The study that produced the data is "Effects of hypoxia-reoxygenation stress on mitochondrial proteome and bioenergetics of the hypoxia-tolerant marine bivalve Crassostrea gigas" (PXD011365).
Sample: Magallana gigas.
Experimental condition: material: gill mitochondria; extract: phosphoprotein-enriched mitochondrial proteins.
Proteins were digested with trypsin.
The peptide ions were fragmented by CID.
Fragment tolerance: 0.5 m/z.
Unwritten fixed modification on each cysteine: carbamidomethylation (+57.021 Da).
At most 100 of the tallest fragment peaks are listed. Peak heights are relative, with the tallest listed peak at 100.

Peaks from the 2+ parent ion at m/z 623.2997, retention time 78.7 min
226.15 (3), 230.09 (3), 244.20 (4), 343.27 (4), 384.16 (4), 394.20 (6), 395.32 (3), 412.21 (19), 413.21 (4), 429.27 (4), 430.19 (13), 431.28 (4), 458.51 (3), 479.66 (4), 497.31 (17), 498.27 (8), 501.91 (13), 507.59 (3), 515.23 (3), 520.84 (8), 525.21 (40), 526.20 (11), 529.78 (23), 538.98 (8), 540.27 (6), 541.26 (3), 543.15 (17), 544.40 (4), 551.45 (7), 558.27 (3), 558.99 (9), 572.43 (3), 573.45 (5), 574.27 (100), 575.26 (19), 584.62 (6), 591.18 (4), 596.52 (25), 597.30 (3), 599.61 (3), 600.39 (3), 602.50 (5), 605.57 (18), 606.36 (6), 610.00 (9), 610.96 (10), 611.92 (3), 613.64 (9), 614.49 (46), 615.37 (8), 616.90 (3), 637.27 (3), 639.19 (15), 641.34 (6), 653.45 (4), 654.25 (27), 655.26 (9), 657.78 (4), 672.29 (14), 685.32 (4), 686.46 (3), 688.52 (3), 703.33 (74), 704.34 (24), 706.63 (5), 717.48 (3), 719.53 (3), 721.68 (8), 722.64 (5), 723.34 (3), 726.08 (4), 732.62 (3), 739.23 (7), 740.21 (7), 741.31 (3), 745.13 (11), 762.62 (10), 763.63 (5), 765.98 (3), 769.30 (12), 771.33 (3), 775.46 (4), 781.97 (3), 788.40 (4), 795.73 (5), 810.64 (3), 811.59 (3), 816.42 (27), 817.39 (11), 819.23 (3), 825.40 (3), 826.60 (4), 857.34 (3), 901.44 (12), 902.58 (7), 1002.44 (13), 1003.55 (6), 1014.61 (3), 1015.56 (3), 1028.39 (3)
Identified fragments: 574.27 = y5, 703.33 = y6, 816.42 = y7, 1002.44 = y8, 501.91 = y8²⁺, 558.99 = y9²⁺, 430.19 = b3, 543.15 = b4, 672.29 = b5, 769.30 = b6, 1028.39 = b8, 685.32 = y6-H2O, 226.15 = b2-H2O, 412.21 = b3-H2O, 525.21 = b4-H2O, 654.25 = b5-H2O, 515.23 = a4, 614.49 = parent-H2O²⁺, 431.28 = b3+i, 575.26 = y5+i, 704.34 = y6+i, 817.39 = y7+i, 1003.55 = y8+i
ID: ENWIEPMQAK - 0.99
Modified residues: none
Formula: C55H84N14O17S
Mass error: -0.9 ppm
Intensity explained: 53%
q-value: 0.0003
Source protein: NADH dehydrogenase [ubiquinone] 1 beta subcomplex subunit 10 (A0A8W8MTE9)
Species: Magallana gigas